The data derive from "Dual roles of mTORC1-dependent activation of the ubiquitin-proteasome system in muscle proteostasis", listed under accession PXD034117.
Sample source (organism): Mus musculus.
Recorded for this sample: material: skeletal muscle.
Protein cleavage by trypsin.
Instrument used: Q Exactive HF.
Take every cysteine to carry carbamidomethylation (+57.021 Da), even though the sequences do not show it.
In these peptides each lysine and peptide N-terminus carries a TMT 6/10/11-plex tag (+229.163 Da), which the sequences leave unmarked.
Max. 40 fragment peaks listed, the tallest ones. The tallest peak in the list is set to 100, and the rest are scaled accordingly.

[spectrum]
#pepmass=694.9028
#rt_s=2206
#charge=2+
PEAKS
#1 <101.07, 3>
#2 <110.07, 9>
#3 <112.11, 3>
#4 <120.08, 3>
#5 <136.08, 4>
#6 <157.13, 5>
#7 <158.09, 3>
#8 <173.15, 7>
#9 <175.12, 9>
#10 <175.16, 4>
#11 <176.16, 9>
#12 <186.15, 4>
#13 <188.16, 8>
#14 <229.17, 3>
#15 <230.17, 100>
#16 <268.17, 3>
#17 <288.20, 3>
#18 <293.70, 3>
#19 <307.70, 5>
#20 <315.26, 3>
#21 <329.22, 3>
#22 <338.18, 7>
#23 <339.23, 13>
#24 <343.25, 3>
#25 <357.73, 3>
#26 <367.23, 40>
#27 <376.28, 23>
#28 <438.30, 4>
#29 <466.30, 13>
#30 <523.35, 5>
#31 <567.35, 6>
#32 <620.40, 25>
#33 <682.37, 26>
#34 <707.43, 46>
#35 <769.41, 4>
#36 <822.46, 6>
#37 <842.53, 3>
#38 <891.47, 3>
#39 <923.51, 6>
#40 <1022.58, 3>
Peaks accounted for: y1 +K = 376.28, y2 +F = 523.35, y3 +P = 620.40, y4 +S = 707.43, y5 +N[Deamidated] = 822.46, y6 +T = 923.51, y7 +V = 1022.58, b1 +H = 367.23, b2 +V = 466.30, b3 +T = 567.35, b4 +N[Deamidated] = 682.37, b5 +S = 769.41, a1 = 339.23, a2 = 438.30, imm(H) = 110.07, imm(F) = 120.08, cleaved tag = 230.17
ID: HVTN[Deamidated]SPFK (confident)
Mods: deamidation on N4
Molecular formula: C58[13C]8H103N13[15N]2O17
Monoisotopic mass: 1387.7865 Da
Matched intensity: 77%
Organism: Mus musculus
Neutral mass: 1387.791 Da
Residues whose order the peaks leave open: none